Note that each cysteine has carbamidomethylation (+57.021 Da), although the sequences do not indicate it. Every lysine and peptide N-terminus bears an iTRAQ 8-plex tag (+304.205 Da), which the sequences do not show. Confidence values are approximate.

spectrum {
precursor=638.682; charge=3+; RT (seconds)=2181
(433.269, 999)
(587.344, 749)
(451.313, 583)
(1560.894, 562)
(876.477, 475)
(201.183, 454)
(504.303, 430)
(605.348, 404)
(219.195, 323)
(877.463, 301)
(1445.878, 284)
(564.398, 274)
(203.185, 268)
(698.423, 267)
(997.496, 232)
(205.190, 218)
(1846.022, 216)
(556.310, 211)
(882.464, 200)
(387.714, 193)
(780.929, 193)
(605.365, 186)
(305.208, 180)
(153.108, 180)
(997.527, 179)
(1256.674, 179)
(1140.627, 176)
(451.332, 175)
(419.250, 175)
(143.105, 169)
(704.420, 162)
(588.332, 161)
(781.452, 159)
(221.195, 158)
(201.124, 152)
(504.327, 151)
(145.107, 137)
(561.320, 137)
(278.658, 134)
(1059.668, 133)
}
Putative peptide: GGHFAALEEPELLAR, 0.90
Monoisotopic mass: 1913.0314 Da
Bond coverage: 4 of 14
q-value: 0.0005
Protein match: Epoxide hydrolase N-terminal domain-containing protein (EPHX1, A0ABI7WRD4)
Residues: 701-715
Taxon: Felis catus
Neutral mass: 1913.024 Da
Residues the ladder does not order: G1-G2, F4-A5, A6-E9, P10-R15
Ion assignments: 278.66: b3^2 | 387.71: b5^2 | 419.25: b2 | 556.31: b3 | 698.42: y6 | 1140.63: y10

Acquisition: This one is from Felis catus. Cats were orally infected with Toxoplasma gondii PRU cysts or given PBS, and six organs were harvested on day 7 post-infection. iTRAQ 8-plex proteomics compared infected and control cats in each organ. Sample details: time: 7 days post-infection. Proteolysis: trypsin. The instrument used was TripleTOF 5600.